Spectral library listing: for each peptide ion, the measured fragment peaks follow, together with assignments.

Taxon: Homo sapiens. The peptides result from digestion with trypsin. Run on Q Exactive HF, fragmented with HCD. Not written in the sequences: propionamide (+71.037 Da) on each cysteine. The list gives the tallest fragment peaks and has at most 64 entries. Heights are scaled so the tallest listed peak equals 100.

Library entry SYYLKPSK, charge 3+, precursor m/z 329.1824
1. 70.029 3
2. 70.066 12 = imm. P
3. 72.081 2
4. 74.060 2 = y1++
5. 84.081 17 = imm. K-NH3
6. 86.097 22 = imm. L/I
7. 87.056 6
8. 91.054 2
9. 98.984 54
10. 107.049 2
11. 119.049 3
12. 129.102 40 = y1-H2O
13. 130.086 5 = y1-NH3
14. 136.075 100 = imm. Y
15. 147.112 9 = y1
16. 157.096 2 = y3-H2O++
17. 157.133 3
18. 160.075 3
19. 166.102 2 = y3++
20. 171.112 3
21. 174.991 17
22. 175.118 5
23. 176.070 2
24. 176.988 10
25. 178.086 9
26. 183.149 2
27. 185.091 2 = internal PS
28. 199.107 2
29. 203.102 2
30. 205.096 2
31. 216.133 2 = y2-H2O
32. 223.107 70 = a2
33. 226.154 3 = internal KP
34. 234.144 8 = y2
35. 242.185 3 = internal LK
36. 249.159 19 = internal YL-CO
37. 250.998 2
38. 251.101 6 = b2
39. 252.996 3
40. 264.871 3
41. 277.153 3 = internal YL
42. 278.183 7
43. 282.881 2
44. 284.004 2
45. 286.691 3 = y5++
46. 288.201 3
47. 299.138 12 = internal YY-CO
48. 311.851 3
49. 313.186 7 = y3-H2O
50. 320.691 2
51. 327.134 2 = internal YY
52. 331.196 39 = y3
53. 342.094 2
54. 345.223 6
55. 368.222 12 = y6++
56. 414.163 2 = b3
57. 417.245 2
58. 441.280 5 = y4-H2O
59. 449.754 2 = y7++
60. 458.308 5
61. 459.291 17 = y4
62. 555.356 2
63. 572.375 11 = y5
64. 735.438 2 = y6
Confidence in the match: secure, 99%

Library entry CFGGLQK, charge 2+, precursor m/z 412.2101
1. 60.045 1
2. 70.066 4
3. 72.045 3
4. 72.081 13
5. 84.045 4 = imm. Q-NH3
6. 84.081 11 = imm. K-NH3
7. 86.097 25 = imm. L/I
8. 101.071 3 = imm. Q
9. 102.055 3
10. 104.016 100
11. 104.027 1
12. 120.081 12 = imm. F
13. 129.065 1
14. 129.102 10 = y1-H2O
15. 130.032 13
16. 130.086 5 = y1-NH3
17. 136.075 3
18. 147.058 16 = a1
19. 147.112 8 = y1
20. 158.026 1
21. 171.148 1
22. 175.119 1
23. 189.102 2
24. 211.976 1
25. 223.089 7
26. 228.133 5 = internal GGL
27. 229.987 1
28. 233.164 3
29. 240.133 4
30. 242.149 2
31. 245.159 3
32. 257.159 4 = y2-H2O
33. 258.143 8 = y2-NH3
34. 259.998 2
35. 260.073 1
36. 275.170 9 = y2
37. 277.099 4
38. 294.126 24 = a2
39. 316.128 7
40. 347.206 1
41. 356.192 1 = internal GGLQ
42. 358.826 2
43. 375.202 1 = internal FGGL
44. 429.212 3
45. 445.274 3 = y4
46. 485.272 1 = y5-NH3
47. 502.296 21 = y5
48. 562.274 3
49. 649.362 4 = y6
50. 703.375 16
51. 723.373 1
Confidence in the match: secure, 99%

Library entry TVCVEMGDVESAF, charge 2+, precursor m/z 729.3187
1. 101.071 7
2. 102.055 30 = imm. E
3. 104.053 8 = imm. M
4. 110.071 6
5. 120.081 100 = imm. F
6. 129.102 14
7. 130.032 7
8. 130.065 8
9. 130.086 7
10. 131.081 16 = internal SA-CO
11. 136.075 13
12. 147.058 31
13. 147.112 7
14. 157.097 7
15. 157.132 10
16. 159.076 23 = internal SA
17. 166.086 83 = y1
18. 169.096 5
19. 173.128 38 = a2
20. 175.119 6
21. 181.060 14
22. 183.149 5
23. 185.164 5
24. 187.107 6
25. 199.071 21
26. 201.123 32 = b2
27. 229.117 13 = internal VE
28. 237.123 28 = y2
29. 244.165 5
30. 246.127 12 = internal VC-CO
31. 270.108 6
32. 270.144 20
33. 274.121 12 = internal VC
34. 276.133 7
35. 298.139 13
36. 304.096 8 = internal MGD
37. 324.154 5 = y3
38. 369.212 20
39. 375.170 22 = b3
40. 385.170 6
41. 389.232 5
42. 403.163 28 = internal CVE
43. 413.162 11
44. 415.126 6
45. 474.238 10 = b4
46. 486.202 7
47. 514.196 7
48. 532.205 8
49. 533.196 4
50. 534.202 9 = internal CVEM
51. 585.269 9 = b5-H2O
52. 603.279 16 = b5
53. 605.273 9
54. 706.246 17
55. 716.303 6 = b6-H2O
56. 734.317 6 = b6
57. 777.455 6
58. 803.455 7
59. 805.314 7
60. 888.352 6 = b8-H2O
61. 906.366 35 = b8
62. 987.412 6
63. 1003.372 5
64. 1005.419 5
Confidence in the match: secure, 99%

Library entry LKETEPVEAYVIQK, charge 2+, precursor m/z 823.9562
1. 115.088 3
2. 120.081 11
3. 126.055 6
4. 127.087 3
5. 129.102 99 = y1-H2O
6. 130.065 4
7. 130.086 8 = y1-NH3
8. 133.065 11
9. 136.075 18 = imm. Y
10. 138.055 22
11. 140.531 3
12. 147.112 22 = y1
13. 158.294 3
14. 169.133 5
15. 173.092 3
16. 175.119 10
17. 186.075 4
18. 204.086 9
19. 235.127 4
20. 240.133 10
21. 242.148 9 = internal IQ
22. 242.185 32 = b2
23. 244.165 5
24. 246.155 4
25. 251.149 8
26. 257.159 9 = y2-H2O
27. 258.144 26 = y2-NH3
28. 268.129 5
29. 275.169 17 = y2
30. 286.138 17
31. 289.285 4
32. 326.170 6 = internal EPV
33. 334.177 5 = internal AYV
34. 353.217 7 = b3-H2O
35. 360.136 5 = internal ETE
36. 371.226 30 = b3
37. 379.207 5
38. 388.253 7 = y3
39. 487.323 6 = y4
40. 516.226 18
41. 560.277 7
42. 581.328 9
43. 583.306 11 = b5-H2O
44. 601.315 30 = b5
45. 624.324 6
46. 624.429 7
47. 630.327 8 = b11++
48. 642.579 7
49. 647.704 6
50. 659.337 10 = internal PVEAYV
51. 678.249 6
52. 721.424 8 = y6
53. 741.324 7
54. 767.410 20 = y13++
55. 772.417 8
56. 997.514 7 = b9
57. 1018.468 7
58. 1028.579 19 = y9-H2O
59. 1046.580 100 = y9
60. 1259.646 11 = b11
61. 1276.672 20 = y11
62. 1277.673 21 = y11 isotope
63. 1405.716 29 = y12
64. 1460.015 8
Confidence in the match: secure, 99%

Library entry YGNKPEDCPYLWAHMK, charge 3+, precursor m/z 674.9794
1. 143.117 29
2. 147.059 14
3. 147.112 22 = y1
4. 157.133 10
5. 159.091 13 = imm. W
6. 171.112 25
7. 173.128 11
8. 175.118 26
9. 185.128 15
10. 185.164 11
11. 191.117 20
12. 197.128 13
13. 199.180 7
14. 200.102 7
15. 201.122 11
16. 214.154 7
17. 219.112 20
18. 226.118 12
19. 233.126 26
20. 239.174 12
21. 242.149 11
22. 261.123 11 = y2-NH3
23. 276.165 83
24. 278.151 13 = y2
25. 284.197 33
26. 313.186 7
27. 335.134 7 = b3
28. 339.165 12
29. 347.170 52
30. 391.190 6
31. 395.181 16 = internal WAH
32. 415.209 32 = y3
33. 475.702 12
34. 479.267 6
35. 486.246 24 = y4
36. 493.246 23
37. 520.237 12
38. 556.784 12
39. 557.278 20
40. 570.806 12
41. 578.336 14
42. 591.271 39
43. 644.746 11
44. 662.307 87
45. 672.326 55 = y5
46. 679.343 18
47. 775.391 49
48. 785.409 43 = y6
49. 804.348 19 = b7
50. 808.380 15
51. 872.406 12
52. 873.390 12 = b14++
53. 889.435 100
54. 923.414 41
55. 948.480 28 = y7
56. 978.391 45 = b8
57. 994.449 63
58. 1002.519 61
59. 1045.522 28 = y8
60. 1065.484 57
61. 1066.474 29
62. 1130.573 15
63. 1178.559 9
64. 1239.513 6
Confidence in the match: secure, 99%

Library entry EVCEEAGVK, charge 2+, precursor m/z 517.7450
1. 72.081 35 = imm. V
2. 84.045 11 = imm. E-H2O
3. 84.081 26 = imm. K-NH3
4. 86.097 15
5. 89.597 3
6. 91.875 2
7. 101.071 6 = internal AG-CO
8. 102.055 17 = a1
9. 104.017 55
10. 110.072 4
11. 120.081 10
12. 129.066 5 = internal AG
13. 129.102 26 = y1-H2O
14. 130.032 18
15. 130.086 16 = y1-NH3
16. 136.075 11
17. 147.058 92
18. 147.113 41 = y1
19. 147.124 2
20. 155.118 2
21. 156.102 5
22. 171.076 3
23. 173.129 2
24. 175.119 9
25. 183.113 100
26. 199.071 17
27. 201.108 2
28. 201.123 98 = a2
29. 201.142 2
30. 211.107 23 = b2-H2O
31. 219.149 5
32. 229.118 12 = b2
33. 246.180 6 = y2
34. 249.159 2
35. 276.101 5 = internal CE-CO
36. 280.128 9
37. 287.069 2
38. 299.061 3
39. 303.202 24 = y3
40. 304.096 12 = internal CE
41. 311.170 4
42. 329.184 4
43. 374.239 31 = y4
44. 385.153 16 = b3-H2O
45. 387.150 3 = internal EEAG
46. 394.685 5 = y7-H2O++
47. 395.182 5
48. 401.176 2
49. 403.688 28 = y7++
50. 409.172 2
51. 433.136 9 = internal CEE
52. 453.223 3 = y8++
53. 485.273 10 = y5-H2O
54. 503.281 33 = y5
55. 504.177 3 = internal CEEA
56. 614.314 17 = y6-H2O
57. 632.326 51 = y6
58. 635.310 6
59. 658.322 5
60. 668.322 2
61. 686.334 33
62. 787.364 5
63. 788.358 6 = y7-H2O
64. 806.369 71 = y7
Confidence in the match: secure, 99%